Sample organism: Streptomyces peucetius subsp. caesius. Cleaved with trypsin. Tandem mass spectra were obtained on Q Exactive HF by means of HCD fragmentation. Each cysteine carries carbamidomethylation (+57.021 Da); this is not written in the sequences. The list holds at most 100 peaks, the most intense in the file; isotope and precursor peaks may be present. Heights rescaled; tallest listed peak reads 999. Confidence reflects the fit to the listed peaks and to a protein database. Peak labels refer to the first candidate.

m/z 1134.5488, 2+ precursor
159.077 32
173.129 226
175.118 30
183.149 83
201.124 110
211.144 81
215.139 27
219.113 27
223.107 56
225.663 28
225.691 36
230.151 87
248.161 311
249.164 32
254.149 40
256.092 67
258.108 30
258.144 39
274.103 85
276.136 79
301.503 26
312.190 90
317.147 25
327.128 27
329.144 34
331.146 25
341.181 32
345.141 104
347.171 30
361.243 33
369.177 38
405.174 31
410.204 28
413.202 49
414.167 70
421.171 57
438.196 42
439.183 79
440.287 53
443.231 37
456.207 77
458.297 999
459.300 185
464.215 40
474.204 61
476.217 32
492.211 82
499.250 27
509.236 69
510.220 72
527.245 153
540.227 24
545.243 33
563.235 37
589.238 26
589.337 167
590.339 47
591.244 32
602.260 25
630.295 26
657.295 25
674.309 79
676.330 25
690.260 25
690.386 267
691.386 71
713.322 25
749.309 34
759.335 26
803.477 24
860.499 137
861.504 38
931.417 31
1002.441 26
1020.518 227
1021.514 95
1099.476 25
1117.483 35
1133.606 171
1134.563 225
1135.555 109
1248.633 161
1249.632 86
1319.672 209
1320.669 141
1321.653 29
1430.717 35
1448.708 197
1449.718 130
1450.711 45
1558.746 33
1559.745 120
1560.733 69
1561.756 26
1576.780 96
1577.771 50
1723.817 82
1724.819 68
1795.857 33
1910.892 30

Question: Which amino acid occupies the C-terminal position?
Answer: That is lysine (K).

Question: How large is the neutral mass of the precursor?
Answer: The neutral mass is 2267.083 Da, from (m/z − 1.00728) × 2.

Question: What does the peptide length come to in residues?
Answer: 21 residues.

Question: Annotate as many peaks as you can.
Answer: y2+ 248.161 | y3+ 361.243 | y4+ 458.297 | y5+ 589.337 | y6+ 690.386 | y7+ 803.477 | y8+ 860.499 | y9+ 1020.518 | y11+ 1248.633 | y12+ 1319.672 | y13+ 1448.708 | y14+ 1576.780 | y15+ 1723.817 | b2+ 201.124 | b3+ 258.144 | y4-H2O+ 440.287 | y13-H2O+ 1430.717 | y14-H2O+ 1558.746 | y14-NH3+ 1559.745 | b4-H2O+ 341.181 | b5-H2O+ 456.207 | b6-H2O+ 527.245 | b7-H2O+ 674.309 | b9-H2O+ 931.417 | b10-H2O+ 1002.441 | b11-H2O+ 1117.483 | a2+ 173.129 | a3+ 230.151 | internal-GT 159.077 | internal-PI-CO 183.149 | internal-PI 211.144 | internal-IT 215.139 | internal-AF 219.113 | internal-GTD-H2O 256.092 | internal-QE 258.108 | internal-GTD 274.103 | internal-FQ 276.136 | internal-PIT 312.190 | internal-QEA 329.144 | internal-ICG 331.146 | internal-GTDA 345.141 | internal-AFQ 347.171 | internal-FQE 405.174 | internal-ITMP 443.231 | internal-AFQE 476.217 | y2+ M+1 249.164 | y4+ M+1 459.300 | y5+ M+1 590.339 | y6+ M+1 691.386 | y8+ M+1 861.504 | y9+ M+1 1021.514 | y11+ M+1 1249.632 | y12+ M+1 1320.669 | y13+ M+1 1449.718 | y13+ M+2 1450.711 | y14+ M+1 1577.771 | y15+ M+1 1724.819

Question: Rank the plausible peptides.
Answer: SIGTDAFQEADICGITMPITK (99%)

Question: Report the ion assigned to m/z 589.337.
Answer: The signal at m/z 589.337 is annotated y5+: the last 5 residues (MPITK), charge 1+.

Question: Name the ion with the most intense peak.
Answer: Ion: y4+. m/z: 458.297. Corresponds to the last 4 residues (PITK), charge 1+.

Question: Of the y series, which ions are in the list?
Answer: y2, y3, y4, y5, y6, y7, y8, y9, y11, y12, y13, y14 and y15.